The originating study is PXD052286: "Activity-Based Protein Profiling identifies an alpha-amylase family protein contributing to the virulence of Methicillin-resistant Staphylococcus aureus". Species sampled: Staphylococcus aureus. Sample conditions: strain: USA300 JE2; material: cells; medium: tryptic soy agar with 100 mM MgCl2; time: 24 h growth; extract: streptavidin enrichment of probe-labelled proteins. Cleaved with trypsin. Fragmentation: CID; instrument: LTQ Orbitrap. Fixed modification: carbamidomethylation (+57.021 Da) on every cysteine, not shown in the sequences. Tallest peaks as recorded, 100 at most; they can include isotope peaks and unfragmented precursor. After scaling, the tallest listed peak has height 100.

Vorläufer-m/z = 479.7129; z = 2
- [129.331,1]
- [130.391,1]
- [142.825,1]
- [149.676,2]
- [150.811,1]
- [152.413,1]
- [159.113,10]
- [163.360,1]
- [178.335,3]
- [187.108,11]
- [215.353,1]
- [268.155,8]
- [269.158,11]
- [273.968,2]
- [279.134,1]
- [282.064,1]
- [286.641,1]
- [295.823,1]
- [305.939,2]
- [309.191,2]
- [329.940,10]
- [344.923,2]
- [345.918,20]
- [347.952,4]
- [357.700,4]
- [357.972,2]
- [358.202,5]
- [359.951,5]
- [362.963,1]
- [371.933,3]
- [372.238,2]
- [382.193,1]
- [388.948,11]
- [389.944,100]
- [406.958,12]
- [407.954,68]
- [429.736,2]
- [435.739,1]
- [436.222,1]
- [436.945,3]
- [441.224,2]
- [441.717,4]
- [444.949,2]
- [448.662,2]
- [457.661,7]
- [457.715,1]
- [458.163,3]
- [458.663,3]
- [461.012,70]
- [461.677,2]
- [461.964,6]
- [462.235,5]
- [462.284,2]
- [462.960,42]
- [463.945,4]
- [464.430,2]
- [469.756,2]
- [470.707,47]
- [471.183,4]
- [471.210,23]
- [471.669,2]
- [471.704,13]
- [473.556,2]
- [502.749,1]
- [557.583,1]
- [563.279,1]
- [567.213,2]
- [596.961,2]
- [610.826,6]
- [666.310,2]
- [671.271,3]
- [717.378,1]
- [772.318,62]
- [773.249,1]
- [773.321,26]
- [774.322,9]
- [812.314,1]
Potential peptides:
1) SVTDDYMK: 0.95
Chemical formula: C40H63N9O16S
Mass error: -0.1 ppm
Share of listed intensity explained: 28%
Bonds covered: 3 of 7
Precursor neutral mass: 957.411 Da
Annotation:
159.113  a_2
187.108  b_2
470.707  parent-H2O 2+
471.210  parent-H2O 2+ M+1
671.271  y_5
772.318  y_6
773.321  y_6 M+1
774.322  y_6 M+2
812.314  b_7